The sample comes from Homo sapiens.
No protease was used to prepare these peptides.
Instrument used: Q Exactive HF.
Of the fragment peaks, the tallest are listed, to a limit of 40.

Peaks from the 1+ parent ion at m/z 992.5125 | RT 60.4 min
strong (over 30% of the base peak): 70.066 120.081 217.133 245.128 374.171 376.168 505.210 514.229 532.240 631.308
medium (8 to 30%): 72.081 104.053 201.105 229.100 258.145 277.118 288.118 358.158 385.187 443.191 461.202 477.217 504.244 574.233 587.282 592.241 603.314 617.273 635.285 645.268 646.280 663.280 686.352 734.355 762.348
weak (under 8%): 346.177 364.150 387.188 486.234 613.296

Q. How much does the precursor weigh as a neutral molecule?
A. Evaluating 1 × (m/z − 1.00728) gives 991.505 Da.

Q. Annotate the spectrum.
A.
b2: 229.10
b3: 376.17
b4: 505.21
b5: 592.24
b6: 663.28
b7: 762.35
b5-H2O: 574.23
b6-H2O: 645.27
a2: 201.11
a4: 477.22
a6: 635.29
a7: 734.36
SAV internal: 258.15
ESA internal: 288.12
FES internal: 364.15
PFE internal: 374.17
ESAV internal: 387.19
PFES internal: 461.20
PFESA internal: 532.24
PFESAV internal: 631.31
Imm-P: 70.07
Imm-V: 72.08
Imm-M: 104.05
Imm-F: 120.08

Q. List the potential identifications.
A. MPFESAVVI 0.98

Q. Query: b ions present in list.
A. b2, b3, b4, b5, b6 and b7.

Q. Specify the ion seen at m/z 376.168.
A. The ion at m/z 376.168 is b3, corresponding to the first 3 residues (MPF), charge 1+.

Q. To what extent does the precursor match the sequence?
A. Referenced to the computed m/z of 992.5121, the error is +0.4 ppm.